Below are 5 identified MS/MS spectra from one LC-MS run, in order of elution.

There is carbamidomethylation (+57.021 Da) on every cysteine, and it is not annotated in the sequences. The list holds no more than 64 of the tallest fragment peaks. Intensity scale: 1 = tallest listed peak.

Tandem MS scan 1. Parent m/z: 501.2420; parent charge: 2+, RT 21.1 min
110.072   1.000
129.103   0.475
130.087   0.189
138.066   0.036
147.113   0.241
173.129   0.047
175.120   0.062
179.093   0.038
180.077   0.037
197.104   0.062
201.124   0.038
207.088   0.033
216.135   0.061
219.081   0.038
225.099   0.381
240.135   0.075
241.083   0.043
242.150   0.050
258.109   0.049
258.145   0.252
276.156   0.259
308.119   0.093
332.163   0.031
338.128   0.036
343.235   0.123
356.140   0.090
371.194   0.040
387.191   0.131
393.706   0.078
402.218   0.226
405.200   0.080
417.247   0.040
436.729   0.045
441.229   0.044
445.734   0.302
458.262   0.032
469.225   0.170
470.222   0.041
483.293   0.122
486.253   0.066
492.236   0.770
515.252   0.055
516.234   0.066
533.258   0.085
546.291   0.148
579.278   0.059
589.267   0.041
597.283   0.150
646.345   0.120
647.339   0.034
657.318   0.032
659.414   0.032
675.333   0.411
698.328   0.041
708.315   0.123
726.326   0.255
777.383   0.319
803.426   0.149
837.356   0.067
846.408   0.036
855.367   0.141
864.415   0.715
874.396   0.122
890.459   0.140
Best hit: HSMLQEEK
How sure: 0.99
Monoisotopic mass: 1000.4648 Da | Precursor mass error: +4.7 ppm | Explained intensity: 71% | Measured neutral mass: 1000.469 Da
Marked peaks:
110.072,immonium H
129.103,y1-H2O
130.087,y1-NH3
147.113,y1
197.104,a2
207.088,b2-H2O
219.081,SM internal
225.099,b2
242.150,LQ internal
258.109,QE internal
258.145,y2-H2O
276.156,y2
332.163,SML internal
338.128,b3-H2O
356.140,b3
371.194,LQE internal
387.191,y3-H2O
405.200,y3
441.229,a4
469.225,b4
492.236,parent-H2O 2+
515.252,y4-H2O
516.234,y4-NH3
533.258,y4
579.278,b5-H2O
597.283,b5
646.345,y5
698.328,a6
708.315,b6-H2O
726.326,b6
777.383,y6
837.356,b7-H2O
846.408,y7-H2O
855.367,b7
864.415,y7

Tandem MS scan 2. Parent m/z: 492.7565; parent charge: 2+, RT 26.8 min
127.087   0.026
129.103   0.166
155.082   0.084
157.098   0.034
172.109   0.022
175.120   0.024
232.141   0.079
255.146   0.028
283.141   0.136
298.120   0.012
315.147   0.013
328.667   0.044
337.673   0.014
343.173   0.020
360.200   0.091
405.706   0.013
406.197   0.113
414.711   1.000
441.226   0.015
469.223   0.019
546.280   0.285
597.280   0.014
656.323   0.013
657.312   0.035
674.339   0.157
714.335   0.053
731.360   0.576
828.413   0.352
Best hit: GVPGQWQGR
How sure: 0.99
Monoisotopic mass: 983.4937 Da | Precursor mass error: +4.8 ppm | Explained intensity: 96% | Measured neutral mass: 983.498 Da
Marked peaks:
127.087,PG-CO internal
129.103,a2
155.082,PG internal
157.098,b2
175.120,y1
232.141,y2
283.141,PGQ internal
315.147,QW internal
337.673,y5 2+
343.173,y3-NH3
360.200,y3
406.197,y7-NH3 2+
414.711,y7 2+
469.223,PGQW internal
546.280,y4
597.280,PGQWQ internal
657.312,y5-NH3
674.339,y5
714.335,y6-NH3
731.360,y6
828.413,y7

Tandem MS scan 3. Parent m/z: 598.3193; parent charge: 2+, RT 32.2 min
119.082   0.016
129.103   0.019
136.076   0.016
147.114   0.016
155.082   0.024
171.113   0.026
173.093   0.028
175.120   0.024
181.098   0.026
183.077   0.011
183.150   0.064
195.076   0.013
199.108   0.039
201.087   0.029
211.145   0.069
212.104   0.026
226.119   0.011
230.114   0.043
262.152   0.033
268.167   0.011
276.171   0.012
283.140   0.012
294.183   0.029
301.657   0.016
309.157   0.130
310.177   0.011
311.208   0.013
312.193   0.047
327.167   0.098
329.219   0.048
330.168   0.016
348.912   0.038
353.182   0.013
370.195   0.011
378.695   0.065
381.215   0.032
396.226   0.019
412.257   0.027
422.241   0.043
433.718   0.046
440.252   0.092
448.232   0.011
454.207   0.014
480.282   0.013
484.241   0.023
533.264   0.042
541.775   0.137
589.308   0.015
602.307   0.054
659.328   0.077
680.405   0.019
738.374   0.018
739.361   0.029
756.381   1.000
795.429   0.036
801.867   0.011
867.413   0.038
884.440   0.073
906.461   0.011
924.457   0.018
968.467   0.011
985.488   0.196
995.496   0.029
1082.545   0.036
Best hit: LPTQPGPGWSR
How sure: 0.99
Monoisotopic mass: 1194.6146 Da | Precursor mass error: +7.9 ppm | Explained intensity: 85% | Measured neutral mass: 1194.624 Da
Marked peaks:
155.082,PG internal
171.113,PT-CO internal
175.120,y1
181.098,PT-H2O internal
183.150,a2
199.108,PT internal
211.145,b2
212.104,GPG internal
226.119,QP internal
230.114,TQ internal
262.152,y2
283.140,QPG internal
294.183,b3-H2O
301.657,y5 2+
309.157,PGPG internal
312.193,b3
327.167,PTQ internal
330.168,y6 2+
378.695,y7 2+
412.257,a4
422.241,b4-H2O
433.718,y8-H2O 2+
440.252,b4
448.232,y3
484.241,y9-H2O 2+
533.264,y10-NH3 2+
541.775,y10 2+
589.308,parent-H2O 2+
602.307,y5
659.328,y6
738.374,y7-H2O
739.361,y7-NH3
756.381,y7
867.413,y8-NH3
884.440,y8
968.467,y9-NH3
985.488,y9
1082.545,y10

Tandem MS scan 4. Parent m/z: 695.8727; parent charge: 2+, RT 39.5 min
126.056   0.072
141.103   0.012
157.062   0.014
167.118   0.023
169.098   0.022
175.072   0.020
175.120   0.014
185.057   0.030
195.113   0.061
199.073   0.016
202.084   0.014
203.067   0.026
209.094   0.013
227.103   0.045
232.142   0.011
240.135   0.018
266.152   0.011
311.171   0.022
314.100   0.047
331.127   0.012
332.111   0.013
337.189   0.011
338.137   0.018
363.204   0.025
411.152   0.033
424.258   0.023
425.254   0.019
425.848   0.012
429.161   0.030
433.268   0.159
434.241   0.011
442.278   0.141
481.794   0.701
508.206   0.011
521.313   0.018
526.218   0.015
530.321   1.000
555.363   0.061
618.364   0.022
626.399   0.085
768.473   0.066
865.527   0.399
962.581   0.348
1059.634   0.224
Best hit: N[Deamidated]SEPPPAAALPLGR
How sure: 0.99
Monoisotopic mass: 1389.7252 Da | Precursor mass error: +4.0 ppm | Explained intensity: 95% | Measured neutral mass: 1389.731 Da
Marked peaks:
141.103,PA-CO internal
167.118,PP-CO internal
169.098,PA internal
175.072,a2
175.120,y1
185.057,b2-H2O
195.113,PP internal
203.067,b2
209.094,EP-H2O internal
227.103,EP internal
232.142,y2
240.135,PAA internal
266.152,PPA internal
311.171,PAAA internal
314.100,b3-H2O
332.111,b3
337.189,PPAA internal
363.204,PPPA internal
411.152,b4-H2O
424.258,PAAAL internal
425.254,y4-NH3
429.161,b4
433.268,y9 2+
434.241,PPPAA internal
442.278,y4
481.794,y10 2+
508.206,b5-H2O
521.313,PPAAAL internal
526.218,b5
530.321,y11 2+
555.363,y5
626.399,y6
768.473,y8
865.527,y9
962.581,y10
1059.634,y11

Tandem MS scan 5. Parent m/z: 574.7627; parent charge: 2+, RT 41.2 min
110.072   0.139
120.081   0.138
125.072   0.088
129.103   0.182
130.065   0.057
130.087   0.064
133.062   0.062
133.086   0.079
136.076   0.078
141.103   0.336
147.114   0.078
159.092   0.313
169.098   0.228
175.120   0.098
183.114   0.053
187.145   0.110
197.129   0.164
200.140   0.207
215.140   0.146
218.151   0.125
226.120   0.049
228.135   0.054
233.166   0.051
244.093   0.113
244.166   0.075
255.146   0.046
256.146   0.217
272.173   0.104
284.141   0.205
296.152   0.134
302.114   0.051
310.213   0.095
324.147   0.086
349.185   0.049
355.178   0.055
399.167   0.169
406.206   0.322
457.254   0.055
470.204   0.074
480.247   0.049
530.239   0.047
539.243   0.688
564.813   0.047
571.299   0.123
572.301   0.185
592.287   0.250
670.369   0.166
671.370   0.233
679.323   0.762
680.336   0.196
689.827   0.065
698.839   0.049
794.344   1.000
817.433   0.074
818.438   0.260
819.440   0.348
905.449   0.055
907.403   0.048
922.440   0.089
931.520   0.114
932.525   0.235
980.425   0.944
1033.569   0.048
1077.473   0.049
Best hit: APWDSWGSSR
How sure: 0.99
Monoisotopic mass: 1147.5047 Da | Precursor mass error: +5.4 ppm | Explained intensity: 54% | Measured neutral mass: 1147.511 Da
Marked peaks:
141.103,a2
159.092,immonium W
169.098,b2
175.120,y1
256.146,PW-CO internal
284.141,PW internal
302.114,WD internal
349.185,y3
355.178,b3
399.167,PWD internal
406.206,y4
470.204,b4
530.239,y9-H2O 2+
539.243,y9 2+
592.287,y5
679.323,y6
794.344,y7
980.425,y8
1077.473,y9

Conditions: The sample is from Homo sapiens. The proteins underwent trypsin digestion. For these spectra the fragmentation method was HCD.